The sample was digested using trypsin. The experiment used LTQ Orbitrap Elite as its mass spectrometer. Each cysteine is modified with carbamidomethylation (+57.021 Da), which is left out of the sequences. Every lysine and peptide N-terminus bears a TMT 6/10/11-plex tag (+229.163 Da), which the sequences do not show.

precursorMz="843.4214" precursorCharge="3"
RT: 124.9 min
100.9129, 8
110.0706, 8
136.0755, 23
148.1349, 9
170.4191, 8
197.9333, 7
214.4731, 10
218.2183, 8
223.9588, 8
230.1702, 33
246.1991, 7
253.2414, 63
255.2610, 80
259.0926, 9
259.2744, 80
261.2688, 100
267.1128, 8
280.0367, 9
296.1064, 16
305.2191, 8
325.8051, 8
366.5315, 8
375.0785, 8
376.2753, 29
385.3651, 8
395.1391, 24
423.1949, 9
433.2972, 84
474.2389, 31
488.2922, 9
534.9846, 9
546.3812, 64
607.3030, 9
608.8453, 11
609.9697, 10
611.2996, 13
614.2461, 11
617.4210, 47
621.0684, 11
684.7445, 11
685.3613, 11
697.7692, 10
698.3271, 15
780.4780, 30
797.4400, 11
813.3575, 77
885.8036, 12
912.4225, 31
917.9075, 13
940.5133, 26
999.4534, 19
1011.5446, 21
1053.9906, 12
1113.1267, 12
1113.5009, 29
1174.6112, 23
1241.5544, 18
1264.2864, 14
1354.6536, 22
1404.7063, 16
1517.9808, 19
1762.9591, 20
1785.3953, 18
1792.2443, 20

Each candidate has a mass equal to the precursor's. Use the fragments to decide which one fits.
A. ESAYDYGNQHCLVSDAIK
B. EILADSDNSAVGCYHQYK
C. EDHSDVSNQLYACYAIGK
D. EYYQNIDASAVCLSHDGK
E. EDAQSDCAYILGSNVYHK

Choose C, EDHSDVSNQLYACYAIGK.

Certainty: 0.99
Ions assigned: 110.0706: Imm-H, 136.0755: Imm-Y, 230.1702: intact tag, 376.2753: y1, 395.1391: internal-YAC, 433.2972: y2, 474.2389: b2, 546.3812: y3, 611.2996: b3, 617.4210: y4, 698.3271: b4, 780.4780: y5, 813.3575: b5, 912.4225: b6, 940.5133: y6, 999.4534: b7, 1011.5446: y7, 1113.5009: b8, 1174.6112: y8, 1241.5544: b9, 1354.6536: b10